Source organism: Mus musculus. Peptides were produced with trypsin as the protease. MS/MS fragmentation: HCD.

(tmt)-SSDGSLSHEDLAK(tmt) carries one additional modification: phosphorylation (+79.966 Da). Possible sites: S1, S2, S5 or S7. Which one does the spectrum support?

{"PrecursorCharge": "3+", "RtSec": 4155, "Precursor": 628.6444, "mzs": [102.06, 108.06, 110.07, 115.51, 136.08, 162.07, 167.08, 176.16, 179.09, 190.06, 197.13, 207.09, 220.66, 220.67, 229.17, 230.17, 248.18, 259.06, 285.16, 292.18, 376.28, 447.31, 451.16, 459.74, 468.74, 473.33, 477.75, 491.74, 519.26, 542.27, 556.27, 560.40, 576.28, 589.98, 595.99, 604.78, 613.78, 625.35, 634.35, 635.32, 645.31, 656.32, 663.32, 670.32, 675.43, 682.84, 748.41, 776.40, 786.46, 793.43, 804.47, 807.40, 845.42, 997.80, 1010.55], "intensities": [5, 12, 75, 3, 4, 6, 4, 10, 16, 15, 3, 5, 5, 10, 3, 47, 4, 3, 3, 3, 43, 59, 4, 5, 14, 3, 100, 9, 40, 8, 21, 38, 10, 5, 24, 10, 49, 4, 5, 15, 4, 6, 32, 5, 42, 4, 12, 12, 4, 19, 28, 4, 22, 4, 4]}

Compatible with b5 at 663.32 and b6 at 776.40: S7. Not compatible: S5. Take b3 at 519.26, b5 at 663.32 and b6 at 776.40: this evidence fits S7 and not S2. Evidence: b3 at 519.26, b5 at 663.32 and b6 at 776.40. Fits S7. Does not fit S1. Assigned site S7: (tmt)-SSDGSLS(ph)HEDLAK(tmt).

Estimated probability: 99%
Annotated peaks:
mz,ion
102.06,imm E
110.07,imm H
230.17,tag ion
376.28,y1
447.31,y2
491.74,b8-H3PO4(2+)
519.26,b3
556.27,b9-H3PO4(2+)
560.40,y3
576.28,b4
595.99,parent-H3PO4(3+)
613.78,b10-H3PO4(2+)
634.35,y10-H3PO4(2+)
635.32,a5
645.31,b5-H2O
663.32,b5
670.32,b11-H3PO4(2+)
675.43,y4
748.41,a6
776.40,b6
786.46,y5-H2O
804.47,y5
845.42,b7-H3PO4
1010.55,y7-H3PO4